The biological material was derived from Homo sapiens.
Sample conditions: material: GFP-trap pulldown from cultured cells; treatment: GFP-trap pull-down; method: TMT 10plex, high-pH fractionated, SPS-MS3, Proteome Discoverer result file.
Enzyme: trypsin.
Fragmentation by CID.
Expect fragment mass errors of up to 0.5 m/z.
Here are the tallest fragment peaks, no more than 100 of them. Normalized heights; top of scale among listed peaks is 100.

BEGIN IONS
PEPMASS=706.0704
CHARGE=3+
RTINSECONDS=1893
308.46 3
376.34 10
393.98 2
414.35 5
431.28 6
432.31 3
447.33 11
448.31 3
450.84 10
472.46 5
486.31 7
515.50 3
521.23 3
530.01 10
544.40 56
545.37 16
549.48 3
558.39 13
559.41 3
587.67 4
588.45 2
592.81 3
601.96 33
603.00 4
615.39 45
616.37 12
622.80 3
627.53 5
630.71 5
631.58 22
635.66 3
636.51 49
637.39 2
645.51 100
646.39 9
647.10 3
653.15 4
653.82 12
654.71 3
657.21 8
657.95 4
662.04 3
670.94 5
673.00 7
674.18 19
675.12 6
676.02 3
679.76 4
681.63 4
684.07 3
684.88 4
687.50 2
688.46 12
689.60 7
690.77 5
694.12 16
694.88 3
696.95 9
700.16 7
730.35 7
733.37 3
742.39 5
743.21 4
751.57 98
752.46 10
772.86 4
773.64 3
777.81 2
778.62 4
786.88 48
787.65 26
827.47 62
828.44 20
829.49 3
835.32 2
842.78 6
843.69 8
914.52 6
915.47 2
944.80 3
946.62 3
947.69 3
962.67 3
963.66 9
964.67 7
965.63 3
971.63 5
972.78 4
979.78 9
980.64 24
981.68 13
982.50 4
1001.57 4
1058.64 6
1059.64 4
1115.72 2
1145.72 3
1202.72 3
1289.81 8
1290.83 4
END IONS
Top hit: [TMT6plex]-K[TMT6plex]GAANASGSSPDAPAK[TMT6plex] [very strong, 99%]
Modified residues: a TMT 6/10/11-plex tag on the N-terminus, a TMT 6/10/11-plex tag on K1 and a TMT 6/10/11-plex tag on K16
Chemical formula: C82[13C]12H157N22[15N]3O29
Precursor error: +0.0 ppm
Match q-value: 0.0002
Taxon: Homo sapiens
Measured neutral mass: 2115.189 Da
Interpreted peaks:
376.34  y1
447.33  y2
544.40  y3
615.39  y4
730.35  y5
827.47  y6
914.52  y7
1001.57  y8
450.84  b5^2
971.63  b6
1115.72  b8
558.39  b8^2
1202.72  b9
601.96  b9^2
1289.81  b10
645.51  b10^2
694.12  b11^2
751.57  b12^2
786.88  b13^2
636.51  b10-18^2
687.50  a3
530.01  y9^2 or b7^2
448.31  y2 13C
545.37  y3 13C
616.37  y4 13C
828.44  y6 13C
915.47  y7 13C
972.78  b6 13C
1290.83  b10 13C